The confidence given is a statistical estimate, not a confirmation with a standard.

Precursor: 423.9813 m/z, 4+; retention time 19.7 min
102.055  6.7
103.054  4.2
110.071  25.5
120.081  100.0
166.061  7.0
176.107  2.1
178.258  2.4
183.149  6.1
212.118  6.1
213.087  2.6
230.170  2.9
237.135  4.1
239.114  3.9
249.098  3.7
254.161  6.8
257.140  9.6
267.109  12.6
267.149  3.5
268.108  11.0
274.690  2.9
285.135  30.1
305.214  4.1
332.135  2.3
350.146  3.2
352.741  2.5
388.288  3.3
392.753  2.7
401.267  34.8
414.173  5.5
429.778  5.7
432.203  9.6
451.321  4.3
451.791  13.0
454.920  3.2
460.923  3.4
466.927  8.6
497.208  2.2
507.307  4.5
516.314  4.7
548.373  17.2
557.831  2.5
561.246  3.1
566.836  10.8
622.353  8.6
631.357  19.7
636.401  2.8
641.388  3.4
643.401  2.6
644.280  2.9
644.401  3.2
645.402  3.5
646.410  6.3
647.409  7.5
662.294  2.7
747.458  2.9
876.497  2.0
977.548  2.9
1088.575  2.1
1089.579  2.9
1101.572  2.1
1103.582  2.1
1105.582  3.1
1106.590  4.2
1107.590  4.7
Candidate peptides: {"FFHETETPRPK[TMTpro]": 0.99}
PTMs: a TMTpro tag on K11 | Monoisotopic mass: 1691.8956 Da | Error: +0.3 ppm | Matched intensity: 73% | Bond coverage: 9 of 10 | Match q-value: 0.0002 | Protein's organism: Mus musculus | Measured neutral mass: 1691.896 Da
Ions assigned:
m/z 102.055: immonium E
m/z 110.071: immonium H
m/z 120.081: immonium F
m/z 239.114: int. HE-CO
m/z 249.098: int. HE-H2O
m/z 254.161: int. PR
m/z 257.140: int. FH-CO
m/z 267.109: int. HE
m/z 267.149: a2
m/z 274.690: y2(2+)
m/z 285.135: int. FH
m/z 305.214: cleaved tag
m/z 352.741: y3(2+)
m/z 392.753: y4-NH3(2+)
m/z 401.267: y4(2+)
m/z 432.203: b3
m/z 451.321: y1
m/z 451.791: y5(2+)
m/z 466.927: y9(3+)
m/z 507.307: y6-H2O(2+)
m/z 516.314: y6(2+)
m/z 548.373: y2
m/z 557.831: y7-H2O(2+)
m/z 561.246: b4
m/z 566.836: y7(2+)
m/z 622.353: y8-H2O(2+)
m/z 631.357: y8(2+)
m/z 644.280: b5-H2O
m/z 662.294: b5

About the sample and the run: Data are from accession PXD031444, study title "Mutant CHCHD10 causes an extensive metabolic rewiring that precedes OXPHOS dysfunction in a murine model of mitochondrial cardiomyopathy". Sampled organism(s): Mus musculus. Sample conditions: material: heart. Cleaved with trypsin. The peptide ions were fragmented by HCD; the mass spectrometer was Orbitrap Fusion Lumos.